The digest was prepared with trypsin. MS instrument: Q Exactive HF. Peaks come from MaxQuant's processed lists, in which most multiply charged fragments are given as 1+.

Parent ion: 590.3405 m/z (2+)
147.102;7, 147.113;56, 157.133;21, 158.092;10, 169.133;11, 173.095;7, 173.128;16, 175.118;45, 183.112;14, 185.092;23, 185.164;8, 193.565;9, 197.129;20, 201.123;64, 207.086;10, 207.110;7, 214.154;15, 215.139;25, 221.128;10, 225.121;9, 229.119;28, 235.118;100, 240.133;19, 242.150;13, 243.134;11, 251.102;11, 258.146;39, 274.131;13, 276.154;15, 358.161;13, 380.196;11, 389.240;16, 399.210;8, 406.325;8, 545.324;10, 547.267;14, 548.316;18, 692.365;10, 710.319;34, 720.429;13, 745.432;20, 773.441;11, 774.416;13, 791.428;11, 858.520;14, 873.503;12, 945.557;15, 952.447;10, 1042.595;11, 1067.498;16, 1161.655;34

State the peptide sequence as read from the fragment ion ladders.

Since the precursor at m/z 590.3405 has charge 2+, its neutral mass is 1178.666 Da.

The y ladder begins at 19.018 (water plus a proton) and is read from the C-terminus:
y1 147.113: +128.095 = K
y2 276.154: +129.041 = E
y3 389.240: +113.086 = L/I
y ion 545.324: +156.084 = a gap that may be R, or G + V (this step gives no order)
y ion 745.432: +200.108 = a gap that may be L/I + S, or T + V (this step gives no order)
y ion 858.520: +113.088 = L/I
y ion 945.557: +87.037 = S
y ion 1042.595: +97.038 = P
From the last y ion to the intact peptide (MH+): 137.08 = H

Beginning at a proton (1.007), read the b ions from the N-terminus:
b2 235.118: +234.111 = a gap that may be A + Y, or F + S, or H + P (this step gives no order)
b ion 692.365: +457.247 = residues left unassigned
b ion 791.428: +99.063 = V
MH+ - H2O - last b ion: 370.24 = residues left unassigned

b 692.365 plus y 545.324 differs from the neutral mass plus two protons by 57.01 = G

Reading, N- to C-terminus: HPSL<gap 200.108>GVLEK (unresolved stretches are given as masses). L is written for L/I.

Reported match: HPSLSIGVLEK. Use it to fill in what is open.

SI weighs 200.116, for the gap of 200.108.
The peptide's calculated mass is 1178.666 Da.

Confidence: 99%
Assigned peaks: y1 at 147.11 | b2 at 235.12 | y2-18 at 258.15 | y2 at 276.15 | y3 at 389.24 | y5 at 545.32 | b7 at 692.37 | y7 at 745.43 | b8-18 at 773.44 | b8 at 791.43 | y8 at 858.52 | y9 at 945.56 | y10 at 1042.60